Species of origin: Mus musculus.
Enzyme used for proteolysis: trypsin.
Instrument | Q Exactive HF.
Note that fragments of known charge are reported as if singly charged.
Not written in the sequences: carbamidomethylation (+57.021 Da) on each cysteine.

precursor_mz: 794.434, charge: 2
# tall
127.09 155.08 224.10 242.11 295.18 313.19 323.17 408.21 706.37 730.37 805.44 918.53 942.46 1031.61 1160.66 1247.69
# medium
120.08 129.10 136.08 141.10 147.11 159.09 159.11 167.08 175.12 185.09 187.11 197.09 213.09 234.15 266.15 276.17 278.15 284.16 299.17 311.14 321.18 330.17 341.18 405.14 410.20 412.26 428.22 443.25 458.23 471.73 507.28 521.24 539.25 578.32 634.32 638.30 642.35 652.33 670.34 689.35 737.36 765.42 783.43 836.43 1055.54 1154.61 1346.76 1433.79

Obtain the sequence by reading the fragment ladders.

Charge 2+ and m/z 794.434 put the neutral mass of the precursor at 1586.853 Da.

y ions in order from the C-terminus, measured from water plus a proton (19.018):
y1 147.11: +128.09 = K
y2 234.15: +87.04 = S
y3 321.18: +87.03 = S
y4 408.21: +87.03 = S
y5 507.28: +99.07 = V
y6 578.32: +71.04 = A
y7 706.37: +128.05 = Q
y8 805.44: +99.07 = V
y9 918.53: +113.09 = L/I
y10 1031.61: +113.08 = L/I
y11 1160.66: +129.05 = E
y12 1247.69: +87.03 = S
y13 1346.76: +99.07 = V
y14 1433.79: +87.03 = S
The last y ion falls 154.07 short of MH+, which corresponds to a gap that may be G + P (this step gives no order)

The b ladder begins at 1.007 (a proton) and is read from the N-terminus:
b2 155.08: +154.07 = a gap that may be G + P (this step gives no order)
b3 242.11: +87.03 = S
b4 341.18: +99.07 = V
b5 428.22: +87.04 = S
b7 670.34: +242.12 = a gap that may be E + L/I, or K + N, or N + Q (this step gives no order)
b8 783.43: +113.09 = L/I

Sequence with mass gaps: (154.07 Da)SVSELLVQAVSSSK. Mass does not tell L from I, so L stands for either.

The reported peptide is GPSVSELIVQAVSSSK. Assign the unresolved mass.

154.07: GP, 154.074 by calculation
Peptide mass: 1586.852 Da (calculated).

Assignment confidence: almost certain
Fragment annotation: {"y12": 1247.69, "y8": 805.44, "y9": 918.53, "b3": 242.11, "y4": 408.21, "y10": 1031.61, "b4-H2O": 323.17, "b3-H2O": 224.10, "b2": 155.08, "a2": 127.09, "y7": 706.37, "a4": 313.19, "y11": 1160.66, "y6": 578.32, "y5": 507.28, "y3": 321.18, "b7-H2O": 652.33, "b4": 341.18, "y14": 1433.79, "y2": 234.15, "b6-H2O": 539.25, "int. SEL": 330.17, "y1": 147.11, "b5-H2O": 410.20, "b7": 670.34, "int. PSV": 284.16, "int. VQA": 299.17, "int. PS-H2O": 167.08, "int. PS": 185.09, "y7-NH3": 689.35, "b8": 783.43, "int. PSV-H2O": 266.15, "int. SELI": 443.25, "y1-H2O": 129.10, "int. SV-CO": 159.11, "a7": 642.35, "y13": 1346.76, "b5": 428.22, "b8-H2O": 765.42, "int. IVQA": 412.26, "int. SV": 187.11}